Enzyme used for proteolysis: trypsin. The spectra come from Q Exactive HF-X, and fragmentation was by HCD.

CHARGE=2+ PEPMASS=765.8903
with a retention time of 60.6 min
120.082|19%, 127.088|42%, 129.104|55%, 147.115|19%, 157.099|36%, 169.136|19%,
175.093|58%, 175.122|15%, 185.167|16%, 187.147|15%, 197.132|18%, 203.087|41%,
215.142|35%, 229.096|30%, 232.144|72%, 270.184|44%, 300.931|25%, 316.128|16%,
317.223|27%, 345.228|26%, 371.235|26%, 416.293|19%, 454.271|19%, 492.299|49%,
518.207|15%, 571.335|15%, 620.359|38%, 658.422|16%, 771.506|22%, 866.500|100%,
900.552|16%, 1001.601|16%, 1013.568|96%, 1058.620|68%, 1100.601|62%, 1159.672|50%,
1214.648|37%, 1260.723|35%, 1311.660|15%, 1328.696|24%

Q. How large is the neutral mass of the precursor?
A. First m/z − 1.00728, then × 2: 1529.766 Da.

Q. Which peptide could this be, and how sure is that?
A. AMNNSFVFQFIGR (prob. 99%)

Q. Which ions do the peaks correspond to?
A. 120.08 imm F, 175.09 a2, 175.12 y1, 203.09 b2, 229.10 internal NN, 232.14 y2, 316.13 internal NNS, 345.23 y3, 492.30 y4, 518.21 b5, 620.36 y5, 866.50 y7, 1013.57 y8, 1100.60 y9, 1214.65 y10, 1311.66 y11-17, 1328.70 y11
Probably mixed in: GVLTTGTEIEIVGLK (2+, m/z 765.45): 147.12 y1, 157.10 b2, 270.18 b3, 317.22 y3, 371.24 b4, 416.29 y4, 658.42 y6, 771.51 y7, 900.55 y8, 1001.60 y9, 1058.62 y10, 1159.67 y11, 1260.72 y12